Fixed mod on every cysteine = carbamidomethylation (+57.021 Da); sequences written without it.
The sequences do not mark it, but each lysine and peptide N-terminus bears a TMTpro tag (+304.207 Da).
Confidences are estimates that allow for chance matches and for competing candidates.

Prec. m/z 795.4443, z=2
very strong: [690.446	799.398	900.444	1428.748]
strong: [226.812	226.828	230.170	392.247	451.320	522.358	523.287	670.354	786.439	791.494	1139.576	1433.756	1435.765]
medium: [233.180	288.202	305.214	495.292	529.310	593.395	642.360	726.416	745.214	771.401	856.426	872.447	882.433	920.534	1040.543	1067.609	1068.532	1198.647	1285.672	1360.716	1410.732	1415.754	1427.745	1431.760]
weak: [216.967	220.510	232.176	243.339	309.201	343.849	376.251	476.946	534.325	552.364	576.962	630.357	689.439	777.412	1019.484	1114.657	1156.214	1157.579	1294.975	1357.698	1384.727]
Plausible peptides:
#1 SMFETPAAK, 0.99
PTMs: only the fixed ones; Molecular formula: C59[13C]14H118N12[15N]4O20S; Monoisotopic mass: 1588.8780 Da; Cleavages seen: 8 of 8; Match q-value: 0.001; Organism: Bdellovibrio bacteriovorus; Measured neutral mass: 1588.874 Da; Stretches of unproven order: none
Interpreted peaks:
| m/z | ion |
|---|---|
| 451.320 | y1 |
| 522.358 | y2 |
| 593.395 | y3 |
| 690.446 | y4 |
| 791.494 | y5 |
| 920.534 | y6 |
| 1067.609 | y7 |
| 1198.647 | y8 |
| 392.247 | b1 |
| 523.287 | b2 |
| 670.354 | b3 |
| 799.398 | b4 |
| 900.444 | b5 |
| 1068.532 | b7 |
| 1139.576 | b8 |
| 882.433 | b5-H2O |
| 495.292 | a2 |
| 642.360 | a3 |
| 771.401 | a4 |
| 872.447 | a5 |
| 1040.543 | a7 |
| 786.439 | precursor-H2O^2 |
| 305.214 | tag ion |

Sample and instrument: Peptides were generated by digestion with trypsin. Instrument = Orbitrap Fusion Lumos.